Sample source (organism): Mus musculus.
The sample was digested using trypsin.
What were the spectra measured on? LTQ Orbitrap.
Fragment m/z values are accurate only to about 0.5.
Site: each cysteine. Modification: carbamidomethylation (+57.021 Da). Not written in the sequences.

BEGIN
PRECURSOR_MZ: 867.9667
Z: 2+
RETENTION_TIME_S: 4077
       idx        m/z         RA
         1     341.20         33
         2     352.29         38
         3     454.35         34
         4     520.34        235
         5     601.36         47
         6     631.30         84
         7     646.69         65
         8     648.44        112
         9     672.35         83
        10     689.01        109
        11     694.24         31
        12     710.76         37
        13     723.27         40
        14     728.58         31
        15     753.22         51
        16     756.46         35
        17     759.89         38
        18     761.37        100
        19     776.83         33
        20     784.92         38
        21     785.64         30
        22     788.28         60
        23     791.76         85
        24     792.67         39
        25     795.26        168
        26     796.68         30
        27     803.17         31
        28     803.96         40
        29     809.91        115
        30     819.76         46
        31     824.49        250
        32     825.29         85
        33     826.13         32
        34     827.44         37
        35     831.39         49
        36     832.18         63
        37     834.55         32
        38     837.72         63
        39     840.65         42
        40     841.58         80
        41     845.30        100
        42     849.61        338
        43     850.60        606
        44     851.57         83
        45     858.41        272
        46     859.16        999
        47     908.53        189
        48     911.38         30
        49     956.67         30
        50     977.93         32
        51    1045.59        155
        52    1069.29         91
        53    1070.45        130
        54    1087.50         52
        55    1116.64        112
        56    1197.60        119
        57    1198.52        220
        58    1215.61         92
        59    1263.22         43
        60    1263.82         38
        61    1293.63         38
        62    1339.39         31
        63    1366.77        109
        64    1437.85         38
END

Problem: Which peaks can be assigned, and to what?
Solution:
ion	m/z
y3	352.29
y5	520.34
y6	648.44
y7	761.37
y8	908.53
y9	1045.59
y10	1116.64
y11	1263.82
y12^2+	689.01
y14^2+	803.96
b7	827.44
b9	1087.50
b10	1215.61
y6-17	631.30
b3-18	341.20
b4-18	454.35
b5-18	601.36
b6-18	672.35
b9-17	1070.45
b10-18	1197.60
b10-17	1198.52
b12-17	1366.77
b13-17	1437.85
parent-18^2+	859.16

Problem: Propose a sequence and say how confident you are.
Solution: QTELFAHFIQPAAQK[Label:13C(6)] [0.99]